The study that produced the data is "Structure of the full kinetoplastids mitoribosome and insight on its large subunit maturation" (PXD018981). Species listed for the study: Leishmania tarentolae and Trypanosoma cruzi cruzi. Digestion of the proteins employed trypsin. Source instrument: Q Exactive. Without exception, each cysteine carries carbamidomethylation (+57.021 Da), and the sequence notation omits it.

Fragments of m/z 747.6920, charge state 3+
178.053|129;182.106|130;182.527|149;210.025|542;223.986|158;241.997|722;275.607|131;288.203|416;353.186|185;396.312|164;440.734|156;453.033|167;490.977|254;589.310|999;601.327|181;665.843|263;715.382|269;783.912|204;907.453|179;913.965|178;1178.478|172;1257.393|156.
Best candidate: (-17.03)-QDSTPYHVEPQEKPAYRGR - 90%
Mods: cyclisation to pyroglutamate on the N-terminus
Calculated mass: 2240.0610 Da
Error: -3.1 ppm
Intensity explained: 19%
Identified fragments:
601.327: y10++
665.843: y11++
715.382: y12++
783.912: y13++
913.965: y15++